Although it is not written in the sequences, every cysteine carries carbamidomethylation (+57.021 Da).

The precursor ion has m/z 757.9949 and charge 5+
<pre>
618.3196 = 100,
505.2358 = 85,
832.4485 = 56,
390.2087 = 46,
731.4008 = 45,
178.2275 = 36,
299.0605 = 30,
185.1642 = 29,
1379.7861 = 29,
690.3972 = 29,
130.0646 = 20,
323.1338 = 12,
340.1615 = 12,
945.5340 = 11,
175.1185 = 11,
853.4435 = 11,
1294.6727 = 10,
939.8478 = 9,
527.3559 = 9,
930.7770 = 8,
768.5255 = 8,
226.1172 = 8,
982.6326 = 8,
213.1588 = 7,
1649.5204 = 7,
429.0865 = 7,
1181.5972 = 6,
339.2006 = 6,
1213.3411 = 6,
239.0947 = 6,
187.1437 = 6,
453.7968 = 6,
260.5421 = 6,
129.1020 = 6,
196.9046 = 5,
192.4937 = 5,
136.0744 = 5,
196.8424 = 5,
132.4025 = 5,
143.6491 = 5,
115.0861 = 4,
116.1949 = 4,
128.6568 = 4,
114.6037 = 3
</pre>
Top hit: NPQLCYQDTILWKDIFHKNNQLALTLIDTNR, 90%
Mods: only the fixed ones
Share of listed intensity explained: 54%
Backbone bonds with an ion: 8 of 30
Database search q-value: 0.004
Source protein: Receptor tyrosine-protein kinase erbB-2 (ERBB2, P04626)
Location: 158-188
Observed mass: 3784.938 Da
Stretches of unproven order: N1-Q3, L4-A23, T29-N30
Peaks accounted for:
  136.0744 Y immonium
  175.1185 y1
  226.1172 internal-PQ
  323.1338 b3-17
  339.2006 internal-PQL
  340.1615 b3
  390.2087 y3
  505.2358 y4
  618.3196 y5
  731.4008 y6
  832.4485 y7
  945.5340 y8

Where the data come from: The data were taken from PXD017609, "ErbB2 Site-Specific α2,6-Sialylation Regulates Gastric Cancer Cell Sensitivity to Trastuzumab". Sample from Homo sapiens. Experimental condition: material: ErbB2 immunoprecipitate, gel band. The protease here was trypsin. Instrument: Orbitrap Fusion (fragmentation by HCD).